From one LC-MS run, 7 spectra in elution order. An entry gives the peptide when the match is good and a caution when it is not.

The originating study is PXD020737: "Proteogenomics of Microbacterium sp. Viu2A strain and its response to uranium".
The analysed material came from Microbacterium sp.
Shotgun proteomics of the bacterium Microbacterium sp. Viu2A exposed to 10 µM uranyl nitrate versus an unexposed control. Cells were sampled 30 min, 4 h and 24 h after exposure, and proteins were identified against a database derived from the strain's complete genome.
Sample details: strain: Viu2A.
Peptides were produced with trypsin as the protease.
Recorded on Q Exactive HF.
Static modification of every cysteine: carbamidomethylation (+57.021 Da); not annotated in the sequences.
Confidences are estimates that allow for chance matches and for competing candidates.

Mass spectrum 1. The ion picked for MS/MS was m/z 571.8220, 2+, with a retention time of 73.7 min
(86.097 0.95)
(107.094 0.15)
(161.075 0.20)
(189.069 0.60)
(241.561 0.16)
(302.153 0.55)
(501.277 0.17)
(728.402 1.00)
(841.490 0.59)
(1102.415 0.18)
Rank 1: GMLLGGIAGTPR (prob. 0.90)
Molecular formula: C49H87N15O14S
Matched intensity: 89%
Peak annotations: 501.277 y5, 728.402 y8 +GGI, 841.490 y9 +L, 189.069 b2 +GM, 302.153 b3 +L, 161.075 a2, 86.097 imm L/I

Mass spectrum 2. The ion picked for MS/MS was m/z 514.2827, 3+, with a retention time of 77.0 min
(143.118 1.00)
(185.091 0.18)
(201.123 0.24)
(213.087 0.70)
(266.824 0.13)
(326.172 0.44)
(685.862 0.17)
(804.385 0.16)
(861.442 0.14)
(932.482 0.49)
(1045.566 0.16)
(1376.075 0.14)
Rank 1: GIPDIIAVERDASGK (prob. 0.90)
Molecular formula: C66H113N19O23
Matched intensity: 83%
Peak annotations: 861.442 y8, 932.482 y9 +A, 1045.566 y10 +I, 685.862 y13^2 +PDI, 143.118 a2, 185.091 int(PD-CO), 213.087 int(PD), 326.172 int(IPD)

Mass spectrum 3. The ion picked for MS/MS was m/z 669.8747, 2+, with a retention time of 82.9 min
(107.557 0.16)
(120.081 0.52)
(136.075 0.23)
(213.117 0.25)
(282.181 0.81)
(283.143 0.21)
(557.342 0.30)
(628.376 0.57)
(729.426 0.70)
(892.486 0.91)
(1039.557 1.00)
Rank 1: VSIFYTAPTAIR (prob. 0.90)
Molecular formula: C63H99N15O17
Matched intensity: 89%
Peak annotations: 557.342 y5, 628.376 y6 +A, 729.426 y7 +T, 892.486 y8 +Y, 1039.557 y9 +F, 282.181 b3-H2O, 120.081 imm F, 136.075 imm Y

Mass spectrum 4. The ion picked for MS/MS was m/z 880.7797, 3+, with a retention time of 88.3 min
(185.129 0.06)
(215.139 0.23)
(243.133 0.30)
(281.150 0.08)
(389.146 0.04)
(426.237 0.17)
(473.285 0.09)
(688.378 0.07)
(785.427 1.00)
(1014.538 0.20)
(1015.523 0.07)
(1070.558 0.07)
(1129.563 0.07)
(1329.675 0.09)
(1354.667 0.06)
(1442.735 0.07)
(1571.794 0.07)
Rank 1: LEAGMPLYGHELSLDTQPSQAGLGR (prob. 0.90)
Molecular formula: C114H182N32O38S
Matched intensity: 82%
Peak annotations: 473.285 y5, 688.378 y7 +SQ, 785.427 y8 +P, 1014.538 y10 +TQ, 1129.563 y11 +D, 1329.675 y13 +SL, 1442.735 y14 +L, 1571.794 y15 +E, 243.133 b2 +LE, 215.139 a2, 389.146 int(EAGM)

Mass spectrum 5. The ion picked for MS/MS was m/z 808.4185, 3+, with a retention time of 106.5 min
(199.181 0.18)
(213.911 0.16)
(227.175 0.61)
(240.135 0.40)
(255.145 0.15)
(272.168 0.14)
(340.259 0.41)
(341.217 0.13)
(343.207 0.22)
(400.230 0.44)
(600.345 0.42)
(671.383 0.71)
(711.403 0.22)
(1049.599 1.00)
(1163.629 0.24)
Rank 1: GTVLDQPILDEAGENSLASIGAPR (prob. 0.60); or none of these (prob. 0.40)
Peak annotations: 272.168 y2 +PR, 343.207 y3 +A, 400.230 y4 +G, 600.345 y6 +SI, 671.383 y7 +A, 255.145 y2-NH3, 240.135 b3-H2O, 199.181 int(IL-CO), 227.175 int(IL)

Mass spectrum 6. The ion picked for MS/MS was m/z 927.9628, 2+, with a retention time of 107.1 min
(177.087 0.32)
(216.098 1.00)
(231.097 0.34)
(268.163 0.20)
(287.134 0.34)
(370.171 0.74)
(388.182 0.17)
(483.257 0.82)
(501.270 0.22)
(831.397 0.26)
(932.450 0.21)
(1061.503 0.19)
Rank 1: SQATLPSYFGPTVTEVSA (prob. 0.90)
Molecular formula: C83H127N19O29
Matched intensity: 82%
Peak annotations: 177.087 y2 +SA, 216.098 b2 +SQ, 287.134 b3 +A, 388.182 b4 +T, 501.270 b5 +L, 370.171 b4-H2O, 483.257 b5-H2O, 231.097 int(TE)

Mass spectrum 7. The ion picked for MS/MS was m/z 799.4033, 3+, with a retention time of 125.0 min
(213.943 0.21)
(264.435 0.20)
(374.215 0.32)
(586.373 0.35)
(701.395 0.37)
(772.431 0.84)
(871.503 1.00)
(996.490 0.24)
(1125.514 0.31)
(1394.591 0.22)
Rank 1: LTVHDLSEDDAESLVADLVAAGR (prob. 0.45); or LTVHDLSDDEAESLVADLVAAGR (prob. 0.40)
Peak annotations (first sequence): 374.215 y4, 586.373 y6 +LV, 701.395 y7 +D, 772.431 y8 +A, 871.503 y9 +V, 1125.514 b10